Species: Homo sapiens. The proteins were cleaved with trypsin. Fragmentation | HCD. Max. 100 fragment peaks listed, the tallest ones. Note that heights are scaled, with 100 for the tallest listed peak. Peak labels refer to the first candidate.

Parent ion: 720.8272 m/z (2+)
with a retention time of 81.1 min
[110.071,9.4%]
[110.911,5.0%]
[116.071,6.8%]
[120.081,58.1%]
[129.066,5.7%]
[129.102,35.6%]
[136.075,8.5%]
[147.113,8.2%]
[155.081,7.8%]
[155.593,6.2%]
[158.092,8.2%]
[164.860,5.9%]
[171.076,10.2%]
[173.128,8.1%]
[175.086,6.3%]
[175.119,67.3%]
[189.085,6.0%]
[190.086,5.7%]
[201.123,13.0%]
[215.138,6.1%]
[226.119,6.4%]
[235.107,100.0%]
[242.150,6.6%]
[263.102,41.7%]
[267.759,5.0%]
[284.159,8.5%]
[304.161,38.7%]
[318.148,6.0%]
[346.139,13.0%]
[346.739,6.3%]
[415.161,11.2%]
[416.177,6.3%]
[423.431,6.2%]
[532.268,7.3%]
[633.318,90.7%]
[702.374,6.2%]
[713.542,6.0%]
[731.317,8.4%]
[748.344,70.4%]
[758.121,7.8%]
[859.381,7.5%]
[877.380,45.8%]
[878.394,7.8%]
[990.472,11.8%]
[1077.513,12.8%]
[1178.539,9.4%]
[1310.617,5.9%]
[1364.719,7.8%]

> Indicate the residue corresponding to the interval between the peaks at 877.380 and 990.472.
Observed 113.092, residue mass 113.084, matched to leucine or isoleucine (L/I).

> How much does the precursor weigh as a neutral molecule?
1439.640 Da = 2 × (m/z − 1.00728).

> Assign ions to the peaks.
235.107 = a2; 633.318 = y5; 748.344 = y6; 175.119 = y1; 120.081 = immonium F; 877.380 = y7; 263.102 = b2; 304.161 = y2; 201.123 = internal SL; 346.139 = b3-18; 1077.513 = y9; 990.472 = y8; 171.076 = internal TS-18; 1178.539 = y10; 731.317 = y6-17; 158.092 = y1-17; 173.128 = internal SL-28; 859.381 = y7-18; 532.268 = y4; 416.177 = y3-17; 189.085 = internal TS

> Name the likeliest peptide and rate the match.
DFTSLEN(deam)TVEER
Confidence: confident
Other candidates: none close

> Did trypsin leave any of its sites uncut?
None were missed.